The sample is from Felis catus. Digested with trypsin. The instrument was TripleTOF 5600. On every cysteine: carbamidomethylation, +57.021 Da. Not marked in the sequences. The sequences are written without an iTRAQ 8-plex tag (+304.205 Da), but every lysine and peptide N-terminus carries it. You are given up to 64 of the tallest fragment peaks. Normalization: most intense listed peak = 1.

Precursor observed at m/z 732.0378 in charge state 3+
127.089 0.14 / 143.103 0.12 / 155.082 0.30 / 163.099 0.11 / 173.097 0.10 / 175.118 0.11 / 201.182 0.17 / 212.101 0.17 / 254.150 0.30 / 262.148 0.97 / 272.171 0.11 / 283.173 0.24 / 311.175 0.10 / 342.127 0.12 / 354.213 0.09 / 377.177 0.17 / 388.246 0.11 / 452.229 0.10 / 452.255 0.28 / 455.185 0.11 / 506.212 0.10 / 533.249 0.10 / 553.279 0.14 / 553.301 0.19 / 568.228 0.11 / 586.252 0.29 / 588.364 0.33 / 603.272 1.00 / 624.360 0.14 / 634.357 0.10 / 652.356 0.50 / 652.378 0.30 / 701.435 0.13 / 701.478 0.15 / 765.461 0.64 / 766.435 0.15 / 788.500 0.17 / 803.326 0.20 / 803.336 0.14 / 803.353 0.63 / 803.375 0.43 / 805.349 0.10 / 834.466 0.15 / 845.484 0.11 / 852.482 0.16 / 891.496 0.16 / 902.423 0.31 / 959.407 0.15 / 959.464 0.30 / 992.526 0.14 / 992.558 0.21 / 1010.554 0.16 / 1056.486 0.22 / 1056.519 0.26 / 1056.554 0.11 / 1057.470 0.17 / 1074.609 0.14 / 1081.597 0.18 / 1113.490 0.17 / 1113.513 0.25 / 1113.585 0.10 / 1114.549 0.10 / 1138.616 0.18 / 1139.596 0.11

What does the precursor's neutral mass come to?
Mass (neutral) 2193.092 Da, computed as (m/z − 1.00728) × 3.

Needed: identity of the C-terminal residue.
Arginine, i.e. R.

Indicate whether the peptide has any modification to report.
Yes, list oxidation on M1.

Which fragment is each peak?
175.118 → y1+ +R
262.148 → y2+ +S
377.177 → y3+ +D
506.212 → y4+ +E
603.272 → y5+ +P
803.353 → y7+ +AE
902.423 → y8+ +V
1056.486 → y10+ +PG
1113.513 → y11+ +G
452.255 → b1+ +M[Oxidation]
553.301 → b2+ +T
652.356 → b3+ +V
765.461 → b4+ +I
852.482 → b5+ +S
1010.554 → b7+ +GT
1081.597 → b8+ +A
1138.616 → b9+ +G
586.252 → y5-NH3+
588.364 → b3-CH4SO+
634.357 → b3-H2O+
834.466 → b5-H2O+
891.496 → b6-H2O+
992.526 → b7-H2O+
1074.609 → b9-CH4SO+
624.360 → a3+
155.082 → internal-GP
212.101 → internal-GPG
254.150 → internal-PGV
342.127 → internal-PED

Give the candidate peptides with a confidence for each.
M[Oxidation]TVISGTAGPGVAEPEDSR, probability 0.99

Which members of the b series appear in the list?
b1, b2, b3, b4, b5, b7, b8 and b9.